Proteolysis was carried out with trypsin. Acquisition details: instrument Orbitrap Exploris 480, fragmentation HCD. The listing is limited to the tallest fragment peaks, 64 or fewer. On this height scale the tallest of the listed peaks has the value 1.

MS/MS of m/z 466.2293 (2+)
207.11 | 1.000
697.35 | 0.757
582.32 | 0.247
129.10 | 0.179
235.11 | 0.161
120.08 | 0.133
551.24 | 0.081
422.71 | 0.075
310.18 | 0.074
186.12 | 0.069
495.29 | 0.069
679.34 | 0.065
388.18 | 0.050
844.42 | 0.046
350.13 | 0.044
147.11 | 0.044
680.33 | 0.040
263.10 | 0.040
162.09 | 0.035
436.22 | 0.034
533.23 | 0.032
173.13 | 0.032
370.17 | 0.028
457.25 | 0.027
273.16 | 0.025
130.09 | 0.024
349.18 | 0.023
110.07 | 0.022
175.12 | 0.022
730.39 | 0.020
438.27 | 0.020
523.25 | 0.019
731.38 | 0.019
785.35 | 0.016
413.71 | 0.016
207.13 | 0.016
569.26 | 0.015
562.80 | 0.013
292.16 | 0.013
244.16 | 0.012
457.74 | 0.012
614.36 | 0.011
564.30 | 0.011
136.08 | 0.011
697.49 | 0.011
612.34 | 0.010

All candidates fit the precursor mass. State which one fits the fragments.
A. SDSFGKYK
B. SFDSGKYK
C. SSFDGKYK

Candidate B. Matched ions (b and y): 7 for A, 12 for B and 7 for C.

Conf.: confident
Fragment annotation: {"147.11": "y_1", "310.18": "y_2", "438.27": "y_3", "495.29": "y_4", "582.32": "y_5", "697.35": "y_6", "349.18": "y_6²⁺", "844.42": "y_7", "422.71": "y_7²⁺", "235.11": "b_2", "350.13": "b_3", "785.35": "b_7", "129.10": "y_1-H2O", "130.09": "y_1-NH3", "292.16": "y_2-H2O", "679.34": "y_6-H2O", "680.33": "y_6-NH3", "413.71": "y_7-H2O²⁺", "207.11": "a_2", "186.12": "internal GK", "263.10": "internal FD", "273.16": "internal SGK", "388.18": "internal DSGK", "436.22": "internal SGKY", "120.08": "F immonium", "136.08": "Y immonium"}